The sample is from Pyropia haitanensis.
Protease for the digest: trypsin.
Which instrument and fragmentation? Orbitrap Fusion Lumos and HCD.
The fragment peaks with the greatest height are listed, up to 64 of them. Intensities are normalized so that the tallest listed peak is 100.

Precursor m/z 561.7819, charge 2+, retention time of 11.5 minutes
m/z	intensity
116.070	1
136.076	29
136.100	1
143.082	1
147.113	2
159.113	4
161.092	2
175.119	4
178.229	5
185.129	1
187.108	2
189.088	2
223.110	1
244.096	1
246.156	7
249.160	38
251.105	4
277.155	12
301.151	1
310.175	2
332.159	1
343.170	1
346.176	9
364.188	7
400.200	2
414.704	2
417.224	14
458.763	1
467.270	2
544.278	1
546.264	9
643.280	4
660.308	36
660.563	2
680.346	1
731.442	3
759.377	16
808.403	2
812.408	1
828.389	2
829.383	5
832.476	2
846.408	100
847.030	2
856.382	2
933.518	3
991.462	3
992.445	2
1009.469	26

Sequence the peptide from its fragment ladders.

Precursor record: m/z 561.7819 | charge 2+ | neutral mass 1121.549 Da.

y series, C-terminal end first, starting from the mass of water plus a proton (19.018):
y1 175.119: +156.101 = R
y2 246.156: +71.037 = A
y4 417.224: +171.068 = perhaps G + N (order unknown)
y5 546.264: +129.040 = E
y6 660.308: +114.044 = N
y7 759.377: +99.069 = V
y8 846.408: +87.031 = S
y9 1009.469: +163.061 = Y
Delta (MH+ - last y): 113.09 = L/I

From the N-terminus, the b series, with one proton (1.007) as its origin:
b2 277.155: +276.148 = perhaps L/I + Y (order unknown)
b3 364.188: +87.033 = S

So far the sequence reads LYSVNE[171.068]AR, with masses in place of the unread parts. Each L may be isoleucine.

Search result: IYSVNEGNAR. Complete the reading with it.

- GN: calculated 171.064, observed 171.068
Its calculated mass is 1121.547 Da, and the precursor gives 1121.549.

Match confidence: very strong
Peak annotations:
ion	m/z
y8	846.408
a2	249.160
y6	660.308
Imm-Y	136.076
y9	1009.469
y7	759.377
y4	417.224
b2	277.155
y5	546.264
b3-18	346.176
y2	246.156
b3	364.188
y8-17	829.383
y6-17	643.280
internal SV-28	159.113
internal YS	251.105
y1	175.119
y9-18	991.462
y8-18	828.389
y9-17	992.445
y4-17	400.200
y8-18(2+)	414.704
internal SV	187.108
internal YS-28	223.110
y3-17	343.170
internal SVN	301.151